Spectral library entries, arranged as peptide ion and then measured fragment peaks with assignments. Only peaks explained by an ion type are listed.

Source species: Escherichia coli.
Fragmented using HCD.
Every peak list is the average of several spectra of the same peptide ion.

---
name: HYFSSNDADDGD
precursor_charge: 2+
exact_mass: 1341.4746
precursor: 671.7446
peaks:
- [110.072, 73, "imm(H)"]
- [120.081, 13, "imm(F)"]
- [134.045, 66, "y1"]
- [136.076, 44, "imm(Y)"]
- [173.056, 51, "y2-H2O"]
- [191.066, 100, "y2"]
- [230.078, 13, "int(ND)"]
- [231.061, 28, "int(DD)"]
- [273.135, 28, "a2"]
- [288.083, 49, "y3-H2O"]
- [301.129, 73, "b2"]
- [306.094, 28, "y3"]
- [403.110, 22, "y4-H2O"]
- [426.169, 22, "b7 2+"]
- [430.184, 39, "b3-H2O"]
- [448.198, 38, "b3"]
- [517.219, 16, "b4-H2O"]
- [535.230, 32, "b4"]
- [604.250, 18, "b5-H2O"]
- [622.261, 16, "b5"]
- [718.297, 14, "b6-H2O"]
- [736.304, 24, "b6"]
- [737.297, 14, "b6 M+1"]
- [834.308, 16, "b7-NH3"]
- [851.330, 78, "b7"]
- [894.372, 12, "a8"]
- [905.343, 14, "b8-NH3"]
- [922.366, 32, "b8"]
- [1037.394, 40, "b9"]
- [1152.422, 28, "b10"]
How sure: confident